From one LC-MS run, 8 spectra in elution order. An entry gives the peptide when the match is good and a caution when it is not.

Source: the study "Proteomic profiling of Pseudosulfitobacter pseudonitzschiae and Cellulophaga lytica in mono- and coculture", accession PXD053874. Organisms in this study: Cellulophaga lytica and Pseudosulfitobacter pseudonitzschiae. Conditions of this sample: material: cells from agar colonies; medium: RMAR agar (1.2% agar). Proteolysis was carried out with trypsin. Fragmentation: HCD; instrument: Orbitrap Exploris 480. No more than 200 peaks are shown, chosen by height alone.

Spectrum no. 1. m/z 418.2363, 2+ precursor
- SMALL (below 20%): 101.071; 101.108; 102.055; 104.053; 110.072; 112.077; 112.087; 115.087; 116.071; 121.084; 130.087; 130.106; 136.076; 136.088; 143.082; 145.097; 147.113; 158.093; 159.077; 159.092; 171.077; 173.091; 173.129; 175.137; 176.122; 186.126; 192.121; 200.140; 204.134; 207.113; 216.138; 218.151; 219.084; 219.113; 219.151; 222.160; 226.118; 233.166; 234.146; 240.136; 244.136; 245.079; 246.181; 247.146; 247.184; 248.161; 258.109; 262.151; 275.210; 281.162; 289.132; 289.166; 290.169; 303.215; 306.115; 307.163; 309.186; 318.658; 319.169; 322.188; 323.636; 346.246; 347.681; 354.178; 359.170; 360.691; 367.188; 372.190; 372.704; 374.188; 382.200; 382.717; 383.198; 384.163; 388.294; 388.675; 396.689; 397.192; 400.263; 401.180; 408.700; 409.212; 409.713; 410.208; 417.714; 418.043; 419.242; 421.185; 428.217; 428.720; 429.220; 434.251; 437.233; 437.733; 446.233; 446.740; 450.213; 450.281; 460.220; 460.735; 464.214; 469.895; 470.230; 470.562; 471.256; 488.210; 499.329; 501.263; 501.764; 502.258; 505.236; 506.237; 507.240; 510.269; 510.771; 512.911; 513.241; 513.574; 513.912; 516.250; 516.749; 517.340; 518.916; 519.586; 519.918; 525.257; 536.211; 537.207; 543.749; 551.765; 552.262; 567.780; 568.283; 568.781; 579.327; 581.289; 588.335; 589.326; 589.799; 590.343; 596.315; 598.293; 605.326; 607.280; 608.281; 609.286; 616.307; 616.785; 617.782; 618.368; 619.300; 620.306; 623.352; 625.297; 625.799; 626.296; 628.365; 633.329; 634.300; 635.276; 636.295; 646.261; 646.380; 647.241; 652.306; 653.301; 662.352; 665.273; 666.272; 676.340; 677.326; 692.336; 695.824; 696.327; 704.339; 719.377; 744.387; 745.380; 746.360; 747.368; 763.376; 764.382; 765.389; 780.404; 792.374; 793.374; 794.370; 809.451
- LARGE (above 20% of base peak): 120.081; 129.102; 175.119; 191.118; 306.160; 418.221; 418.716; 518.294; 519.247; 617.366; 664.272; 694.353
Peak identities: y1-H2O (129.102), imm F (120.081), y6 (617.366), a2 (191.118), y5 (518.294), b2 (219.113), y1 (147.113), y1-NH3 (130.087), y6 M+1 (618.368), y7++ (382.717), y2 (218.151), y6++ (309.186), y3 (346.246), GDKA internal (372.190), y1-H2O M+1 (130.106), y5-NH3 (501.263), y2-H2O (200.140), imm F M+1 (121.084), a2 M+1 (192.121), imm K (101.108)
Call: AFVGDKAK (80%)
Probable co-eluting peptide: KETSYEEIKK (3+), giving y2 (275.210), y3 (388.294), y4 (517.340), b5 (609.286), y5 (646.380)

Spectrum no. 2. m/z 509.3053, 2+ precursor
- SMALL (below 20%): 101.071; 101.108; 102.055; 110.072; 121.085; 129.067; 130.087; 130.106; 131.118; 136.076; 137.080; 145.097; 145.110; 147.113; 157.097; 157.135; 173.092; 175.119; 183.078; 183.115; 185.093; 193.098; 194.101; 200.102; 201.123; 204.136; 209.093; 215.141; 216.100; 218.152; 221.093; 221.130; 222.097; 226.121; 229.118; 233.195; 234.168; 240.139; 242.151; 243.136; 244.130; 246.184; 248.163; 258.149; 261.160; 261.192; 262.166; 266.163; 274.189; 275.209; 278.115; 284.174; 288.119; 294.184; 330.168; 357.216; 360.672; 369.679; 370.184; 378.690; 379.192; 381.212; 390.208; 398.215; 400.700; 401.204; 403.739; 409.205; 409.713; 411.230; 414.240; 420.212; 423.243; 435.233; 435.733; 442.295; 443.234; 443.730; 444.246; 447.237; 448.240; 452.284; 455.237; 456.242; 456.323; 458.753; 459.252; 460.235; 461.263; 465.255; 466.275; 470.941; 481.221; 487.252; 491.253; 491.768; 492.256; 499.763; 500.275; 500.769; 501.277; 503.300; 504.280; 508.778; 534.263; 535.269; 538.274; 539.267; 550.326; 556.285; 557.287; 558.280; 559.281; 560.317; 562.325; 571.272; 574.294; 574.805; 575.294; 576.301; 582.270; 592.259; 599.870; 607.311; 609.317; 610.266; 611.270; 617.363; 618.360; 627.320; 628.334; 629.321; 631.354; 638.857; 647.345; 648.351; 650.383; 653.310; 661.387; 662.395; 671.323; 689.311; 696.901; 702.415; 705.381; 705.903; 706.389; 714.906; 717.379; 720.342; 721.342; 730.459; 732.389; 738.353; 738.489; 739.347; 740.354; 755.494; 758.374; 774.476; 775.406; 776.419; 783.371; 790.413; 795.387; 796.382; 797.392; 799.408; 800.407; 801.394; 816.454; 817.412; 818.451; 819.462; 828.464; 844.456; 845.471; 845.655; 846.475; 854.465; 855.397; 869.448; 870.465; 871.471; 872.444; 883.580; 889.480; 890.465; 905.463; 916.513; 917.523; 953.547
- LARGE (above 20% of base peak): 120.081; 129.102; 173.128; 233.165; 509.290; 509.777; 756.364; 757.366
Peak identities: y1-H2O (129.102), y1 (147.113), y7 (661.387), y1-NH3 (130.087), b2 (244.130), y8 (774.476), b2-H2O (226.121), b3 (357.216), y6 (562.325), y2 (204.136), b9-NH3 (854.465), y5-NH3 (444.246), y1-H2O M+1 (130.106), imm K (101.108), y7 M+1 (662.395)
Call: DKIVTTGVGK (60%)
Probable co-eluting peptide: TADLINDKK (2+), giving b2 (173.092), y2 (275.209), b3 (288.119), b4 (401.204), y4 (504.280), y5 (617.363), b6 (628.334), y7 (845.471), y8 (916.513)

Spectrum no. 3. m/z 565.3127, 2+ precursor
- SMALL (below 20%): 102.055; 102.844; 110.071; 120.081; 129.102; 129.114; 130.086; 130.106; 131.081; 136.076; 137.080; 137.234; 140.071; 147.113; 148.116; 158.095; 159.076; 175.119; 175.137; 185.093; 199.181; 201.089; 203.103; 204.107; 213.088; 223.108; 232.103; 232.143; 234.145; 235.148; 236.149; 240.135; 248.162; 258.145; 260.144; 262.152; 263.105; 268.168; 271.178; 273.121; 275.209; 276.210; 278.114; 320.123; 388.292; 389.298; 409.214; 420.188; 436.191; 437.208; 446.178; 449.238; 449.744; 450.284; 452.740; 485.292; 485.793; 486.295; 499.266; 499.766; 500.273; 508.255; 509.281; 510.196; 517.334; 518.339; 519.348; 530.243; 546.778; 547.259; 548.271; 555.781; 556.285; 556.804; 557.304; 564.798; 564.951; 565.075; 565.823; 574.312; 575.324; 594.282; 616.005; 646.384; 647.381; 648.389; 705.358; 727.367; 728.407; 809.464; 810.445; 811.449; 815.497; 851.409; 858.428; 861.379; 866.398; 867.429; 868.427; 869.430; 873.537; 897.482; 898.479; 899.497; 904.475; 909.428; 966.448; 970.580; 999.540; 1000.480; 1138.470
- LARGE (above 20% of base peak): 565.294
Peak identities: no ion series assigned
Call: none found

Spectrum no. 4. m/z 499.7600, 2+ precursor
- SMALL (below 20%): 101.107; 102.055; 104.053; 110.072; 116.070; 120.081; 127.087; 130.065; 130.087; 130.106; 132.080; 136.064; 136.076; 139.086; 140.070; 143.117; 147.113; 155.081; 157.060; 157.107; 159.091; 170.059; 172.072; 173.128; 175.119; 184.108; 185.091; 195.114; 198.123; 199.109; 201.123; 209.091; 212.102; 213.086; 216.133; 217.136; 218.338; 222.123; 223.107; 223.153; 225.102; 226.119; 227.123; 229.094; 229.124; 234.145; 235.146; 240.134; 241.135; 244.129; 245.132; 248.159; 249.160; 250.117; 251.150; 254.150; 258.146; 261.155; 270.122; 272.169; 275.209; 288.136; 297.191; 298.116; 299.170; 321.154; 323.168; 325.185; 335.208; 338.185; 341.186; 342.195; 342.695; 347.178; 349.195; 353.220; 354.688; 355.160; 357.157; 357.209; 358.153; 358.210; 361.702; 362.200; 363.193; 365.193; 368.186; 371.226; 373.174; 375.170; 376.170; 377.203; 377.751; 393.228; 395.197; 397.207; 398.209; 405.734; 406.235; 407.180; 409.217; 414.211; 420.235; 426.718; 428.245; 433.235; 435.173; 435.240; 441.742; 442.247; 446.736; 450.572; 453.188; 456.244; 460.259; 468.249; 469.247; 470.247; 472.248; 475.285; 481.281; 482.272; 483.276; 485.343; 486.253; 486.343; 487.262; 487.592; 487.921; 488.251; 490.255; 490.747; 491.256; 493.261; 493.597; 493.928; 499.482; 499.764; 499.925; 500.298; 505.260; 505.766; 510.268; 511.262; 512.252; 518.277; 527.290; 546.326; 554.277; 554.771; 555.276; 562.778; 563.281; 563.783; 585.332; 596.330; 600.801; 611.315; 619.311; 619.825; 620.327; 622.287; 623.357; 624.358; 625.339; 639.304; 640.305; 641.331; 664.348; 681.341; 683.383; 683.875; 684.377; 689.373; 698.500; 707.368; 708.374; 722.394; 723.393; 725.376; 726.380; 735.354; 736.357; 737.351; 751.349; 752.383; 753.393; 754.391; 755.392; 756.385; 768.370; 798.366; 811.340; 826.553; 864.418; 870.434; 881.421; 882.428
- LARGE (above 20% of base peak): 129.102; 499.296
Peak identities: y1-H2O (129.102), y1 (147.113), y6++ (342.195), p-H2O++ (490.747), y6 (683.383), imm H (110.072), y5 (546.326), y1-NH3 (130.087), y1-H2O M+1 (130.106), a2 (288.136), a1 (102.055), y4 (475.285), b3-H2O (435.173), b3 (453.188), imm W (159.091), y2 (248.159), y7-NH3++ (426.718), imm K (101.107), y6++ M+1 (342.695), b6 (751.349), b2-H2O (298.116)
Call: EWHALNTK (50%); else DKMITAYR with an M+1 precursor (25%)

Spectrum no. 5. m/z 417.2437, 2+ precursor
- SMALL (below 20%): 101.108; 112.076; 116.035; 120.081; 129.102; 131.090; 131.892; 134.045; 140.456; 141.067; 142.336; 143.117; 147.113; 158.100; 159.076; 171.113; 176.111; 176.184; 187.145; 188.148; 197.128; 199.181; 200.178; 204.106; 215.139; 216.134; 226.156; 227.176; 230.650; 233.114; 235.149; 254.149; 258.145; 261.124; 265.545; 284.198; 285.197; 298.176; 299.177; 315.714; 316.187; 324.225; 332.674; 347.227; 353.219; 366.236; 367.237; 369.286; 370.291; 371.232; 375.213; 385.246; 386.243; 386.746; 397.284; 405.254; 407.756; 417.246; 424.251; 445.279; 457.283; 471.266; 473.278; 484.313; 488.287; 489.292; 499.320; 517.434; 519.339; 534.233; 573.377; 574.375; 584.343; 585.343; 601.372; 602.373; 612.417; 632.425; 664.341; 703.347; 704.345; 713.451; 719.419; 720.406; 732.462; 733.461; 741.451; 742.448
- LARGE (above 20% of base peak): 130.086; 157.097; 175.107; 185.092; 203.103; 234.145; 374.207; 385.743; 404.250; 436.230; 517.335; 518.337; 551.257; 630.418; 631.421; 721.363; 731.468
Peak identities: b5 (601.372), y1 (134.045), a5 (573.377), b4 (488.287), y2 (233.114), b4-NH3 (471.266), b5-NH3 (584.343), b5 M+1 (602.373), a2 (200.178), a5 M+1 (574.375), b4 M+1 (489.292), b5-NH3 M+1 (585.343), a1 (101.108), y1-H2O (116.035)
Call: KVPYLVD (30%)

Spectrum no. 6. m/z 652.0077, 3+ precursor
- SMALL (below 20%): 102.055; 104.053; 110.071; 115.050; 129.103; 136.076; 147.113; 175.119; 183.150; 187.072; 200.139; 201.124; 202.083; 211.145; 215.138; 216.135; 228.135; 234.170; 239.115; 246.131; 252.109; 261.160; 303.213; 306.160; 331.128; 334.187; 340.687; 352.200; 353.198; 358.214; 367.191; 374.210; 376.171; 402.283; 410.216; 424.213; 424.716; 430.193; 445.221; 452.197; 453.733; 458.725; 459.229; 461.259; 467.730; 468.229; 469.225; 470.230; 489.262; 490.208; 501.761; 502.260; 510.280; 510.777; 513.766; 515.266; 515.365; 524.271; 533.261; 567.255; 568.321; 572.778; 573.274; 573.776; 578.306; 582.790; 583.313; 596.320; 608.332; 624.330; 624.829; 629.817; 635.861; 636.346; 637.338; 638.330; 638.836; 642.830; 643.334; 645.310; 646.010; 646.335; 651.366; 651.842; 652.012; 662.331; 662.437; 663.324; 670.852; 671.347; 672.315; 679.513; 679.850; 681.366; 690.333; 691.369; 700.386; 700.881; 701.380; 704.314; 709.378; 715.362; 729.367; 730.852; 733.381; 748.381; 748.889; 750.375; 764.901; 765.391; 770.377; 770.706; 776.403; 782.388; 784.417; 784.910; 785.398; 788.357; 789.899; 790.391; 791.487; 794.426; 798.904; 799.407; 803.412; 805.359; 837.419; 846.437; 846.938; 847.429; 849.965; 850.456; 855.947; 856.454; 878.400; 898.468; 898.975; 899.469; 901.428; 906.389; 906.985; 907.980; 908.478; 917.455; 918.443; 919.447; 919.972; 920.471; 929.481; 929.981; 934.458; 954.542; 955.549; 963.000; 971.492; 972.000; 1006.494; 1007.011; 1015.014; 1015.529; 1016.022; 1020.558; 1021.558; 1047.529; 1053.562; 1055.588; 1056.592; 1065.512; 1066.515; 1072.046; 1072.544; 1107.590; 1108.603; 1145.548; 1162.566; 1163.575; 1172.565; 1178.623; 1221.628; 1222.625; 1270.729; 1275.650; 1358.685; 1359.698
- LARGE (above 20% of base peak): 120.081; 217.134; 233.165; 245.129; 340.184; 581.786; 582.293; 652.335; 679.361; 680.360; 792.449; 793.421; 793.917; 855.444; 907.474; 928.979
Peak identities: no ion series assigned
Call: none found
Some peaks fit a peptide that may have been co-isolated: LFGGSNSENLGEESKTYEFLVRK (4+), giving y1 (147.113), b2 (261.160), y2 (303.213), y3 (402.283), y4 (515.365), y5 (662.437), b9 (906.389), y7 (954.542), y8 (1055.588)

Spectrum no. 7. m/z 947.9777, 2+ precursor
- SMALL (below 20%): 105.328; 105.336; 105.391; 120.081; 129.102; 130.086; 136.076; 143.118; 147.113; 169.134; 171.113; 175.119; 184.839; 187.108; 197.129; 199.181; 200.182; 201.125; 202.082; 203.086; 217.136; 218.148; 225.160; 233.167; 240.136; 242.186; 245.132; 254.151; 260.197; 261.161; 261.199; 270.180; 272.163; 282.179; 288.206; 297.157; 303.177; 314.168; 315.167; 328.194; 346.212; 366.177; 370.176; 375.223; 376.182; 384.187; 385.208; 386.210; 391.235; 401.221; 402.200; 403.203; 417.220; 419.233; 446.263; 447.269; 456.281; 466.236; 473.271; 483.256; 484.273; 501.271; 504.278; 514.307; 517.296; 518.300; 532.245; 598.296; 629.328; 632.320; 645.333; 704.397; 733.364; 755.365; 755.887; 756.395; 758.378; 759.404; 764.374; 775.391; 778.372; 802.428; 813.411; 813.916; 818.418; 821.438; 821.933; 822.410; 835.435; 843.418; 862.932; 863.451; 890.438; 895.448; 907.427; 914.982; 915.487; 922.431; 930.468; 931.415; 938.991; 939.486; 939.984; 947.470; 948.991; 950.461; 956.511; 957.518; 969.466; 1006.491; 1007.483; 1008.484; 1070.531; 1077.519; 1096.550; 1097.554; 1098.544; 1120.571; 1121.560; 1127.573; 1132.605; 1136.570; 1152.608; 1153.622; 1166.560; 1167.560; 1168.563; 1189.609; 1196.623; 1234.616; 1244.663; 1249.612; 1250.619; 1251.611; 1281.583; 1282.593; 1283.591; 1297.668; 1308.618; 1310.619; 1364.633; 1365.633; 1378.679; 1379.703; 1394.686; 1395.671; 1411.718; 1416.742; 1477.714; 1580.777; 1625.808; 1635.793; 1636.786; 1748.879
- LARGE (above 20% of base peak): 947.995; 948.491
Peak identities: no ion series assigned
Call: unidentified
Some peaks fit a peptide that may have been co-isolated: GTIFLDEIGDMSLSAQAK (2+), giving y1 (147.113), y2 (218.148), b3 (272.163), y5 (504.278), y7 (704.397), y8 (835.435), y9 (950.461), y10 (1007.483), y11 (1120.571), y12 (1249.612), y13 (1364.633), y14 (1477.714)

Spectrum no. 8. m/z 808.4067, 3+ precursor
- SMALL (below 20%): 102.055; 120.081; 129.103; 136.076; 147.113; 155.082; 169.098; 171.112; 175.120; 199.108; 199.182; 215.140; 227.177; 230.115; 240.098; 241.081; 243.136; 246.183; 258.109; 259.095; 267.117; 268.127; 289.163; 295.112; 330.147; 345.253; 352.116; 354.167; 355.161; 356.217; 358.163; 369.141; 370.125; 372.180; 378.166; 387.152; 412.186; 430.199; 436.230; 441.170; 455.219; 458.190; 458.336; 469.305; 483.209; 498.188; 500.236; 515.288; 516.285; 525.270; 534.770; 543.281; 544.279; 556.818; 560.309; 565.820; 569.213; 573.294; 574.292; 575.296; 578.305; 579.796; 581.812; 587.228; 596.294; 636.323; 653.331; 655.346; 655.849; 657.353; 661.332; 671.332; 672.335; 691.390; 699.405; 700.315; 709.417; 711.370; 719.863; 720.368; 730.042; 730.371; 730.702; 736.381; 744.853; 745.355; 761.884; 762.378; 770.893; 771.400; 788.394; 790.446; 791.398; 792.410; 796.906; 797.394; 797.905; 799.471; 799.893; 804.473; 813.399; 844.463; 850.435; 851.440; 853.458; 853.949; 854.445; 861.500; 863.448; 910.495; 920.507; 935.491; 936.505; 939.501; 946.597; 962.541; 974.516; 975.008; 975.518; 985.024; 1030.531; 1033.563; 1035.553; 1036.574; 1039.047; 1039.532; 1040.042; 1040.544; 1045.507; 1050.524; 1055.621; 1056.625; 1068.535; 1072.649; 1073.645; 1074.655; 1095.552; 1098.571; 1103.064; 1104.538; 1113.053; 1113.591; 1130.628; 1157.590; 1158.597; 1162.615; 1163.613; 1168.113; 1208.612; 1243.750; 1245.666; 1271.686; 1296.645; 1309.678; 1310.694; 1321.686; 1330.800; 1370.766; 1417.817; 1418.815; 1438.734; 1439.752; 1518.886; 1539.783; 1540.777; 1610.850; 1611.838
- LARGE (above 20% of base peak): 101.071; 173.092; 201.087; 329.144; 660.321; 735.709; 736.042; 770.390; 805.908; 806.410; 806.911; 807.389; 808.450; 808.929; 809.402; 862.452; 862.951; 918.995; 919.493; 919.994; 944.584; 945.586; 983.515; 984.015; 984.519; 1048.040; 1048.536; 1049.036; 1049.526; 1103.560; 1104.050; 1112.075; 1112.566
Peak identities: no ion series assigned
Call: unidentified